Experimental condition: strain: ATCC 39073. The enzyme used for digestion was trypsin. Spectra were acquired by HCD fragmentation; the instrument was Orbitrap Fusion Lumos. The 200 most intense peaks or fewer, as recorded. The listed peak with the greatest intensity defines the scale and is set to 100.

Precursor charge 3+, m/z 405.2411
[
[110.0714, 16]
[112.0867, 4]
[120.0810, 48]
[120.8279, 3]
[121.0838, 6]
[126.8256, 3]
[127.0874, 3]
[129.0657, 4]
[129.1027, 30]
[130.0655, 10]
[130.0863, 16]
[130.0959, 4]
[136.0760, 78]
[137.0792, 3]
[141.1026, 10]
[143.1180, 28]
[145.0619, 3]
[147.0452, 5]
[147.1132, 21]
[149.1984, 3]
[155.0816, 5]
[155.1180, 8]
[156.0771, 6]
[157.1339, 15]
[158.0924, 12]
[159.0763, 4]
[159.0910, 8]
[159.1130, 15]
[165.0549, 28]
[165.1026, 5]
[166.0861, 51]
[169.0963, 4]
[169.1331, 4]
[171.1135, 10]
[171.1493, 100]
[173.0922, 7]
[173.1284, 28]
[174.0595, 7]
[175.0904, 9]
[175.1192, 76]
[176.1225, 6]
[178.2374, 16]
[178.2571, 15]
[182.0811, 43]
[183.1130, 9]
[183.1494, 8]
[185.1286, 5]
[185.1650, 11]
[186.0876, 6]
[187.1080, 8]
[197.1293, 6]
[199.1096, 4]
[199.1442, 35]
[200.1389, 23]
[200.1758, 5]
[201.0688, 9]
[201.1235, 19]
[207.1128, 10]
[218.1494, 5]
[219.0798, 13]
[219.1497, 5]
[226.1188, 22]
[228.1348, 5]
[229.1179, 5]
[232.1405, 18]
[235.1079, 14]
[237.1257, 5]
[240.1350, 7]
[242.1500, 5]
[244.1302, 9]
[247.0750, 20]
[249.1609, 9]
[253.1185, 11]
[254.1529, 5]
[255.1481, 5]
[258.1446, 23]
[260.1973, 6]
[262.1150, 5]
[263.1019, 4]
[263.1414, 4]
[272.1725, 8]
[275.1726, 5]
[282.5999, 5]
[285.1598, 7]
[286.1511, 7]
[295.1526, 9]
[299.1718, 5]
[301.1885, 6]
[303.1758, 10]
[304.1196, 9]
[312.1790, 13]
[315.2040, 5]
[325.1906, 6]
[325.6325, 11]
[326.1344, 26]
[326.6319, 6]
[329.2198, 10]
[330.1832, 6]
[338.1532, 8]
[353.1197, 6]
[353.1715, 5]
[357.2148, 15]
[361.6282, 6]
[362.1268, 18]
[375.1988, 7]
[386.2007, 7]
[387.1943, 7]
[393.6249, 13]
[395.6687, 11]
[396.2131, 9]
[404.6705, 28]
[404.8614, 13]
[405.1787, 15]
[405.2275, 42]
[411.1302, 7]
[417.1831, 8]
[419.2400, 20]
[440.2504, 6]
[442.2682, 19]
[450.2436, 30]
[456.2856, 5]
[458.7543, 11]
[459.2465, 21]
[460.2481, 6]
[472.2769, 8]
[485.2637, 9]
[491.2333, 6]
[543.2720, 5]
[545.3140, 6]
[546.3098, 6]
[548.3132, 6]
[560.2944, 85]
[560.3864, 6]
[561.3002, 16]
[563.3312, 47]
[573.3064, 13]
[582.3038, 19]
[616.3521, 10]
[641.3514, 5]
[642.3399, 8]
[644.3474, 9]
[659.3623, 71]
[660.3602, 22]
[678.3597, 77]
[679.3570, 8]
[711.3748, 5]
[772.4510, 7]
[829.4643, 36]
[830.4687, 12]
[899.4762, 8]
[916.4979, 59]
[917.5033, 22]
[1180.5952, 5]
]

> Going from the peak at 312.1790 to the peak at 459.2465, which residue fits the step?
Measured gap 147.0675 versus residue mass 147.0684: a match to phenylalanine (F).

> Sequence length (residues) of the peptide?
Length: 11 residues.

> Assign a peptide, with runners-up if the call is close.
VVVSGLVTFHR
Posterior probability: 99%
Alternative assignments: none close

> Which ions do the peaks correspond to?
171.1493: a2, 560.2944: y4, 175.1192: y1, 659.3623: y5, 916.4979: y8, 120.0810: Imm-F, 829.4643: y7, 199.1442: b2, 450.2436: y8-NH3^2, 258.1446: SGL internal, 226.1188: VSG-H2O internal, 917.5033: y8 13C, 660.3602: y5 13C, 459.2465: y3, 442.2682: b5, 110.0714: Imm-H, 561.3002: y4 13C, 357.2148: VSGL internal, 312.1790: y2, 158.0924: y1-NH3, 830.4687: y7 13C, 458.7543: y8^2, 244.1302: VSG internal, 295.1526: y2-NH3, 899.4762: y8-NH3, 642.3399: y5-NH3, 772.4510: y6, 240.1350: SGL-H2O internal, 176.1225: y1 13C, 330.1832: y5^2, 460.2481: y3 13C, 121.0838: Imm-F 13C, 641.3514: y5-H2O, 543.2720: y4-NH3, 112.0867: Imm-R-NH3

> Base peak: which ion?
m/z 171.1493 is identified as a2, representing the first 2 residues (VV), charge 1+, minus CO.

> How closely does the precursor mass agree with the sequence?
The m/z should be 405.2399 in theory, so the error is +2.9 ppm.

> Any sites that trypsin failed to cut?
Count: 0.

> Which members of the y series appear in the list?
y1, y2, y3, y4, y5, y6, y7 and y8.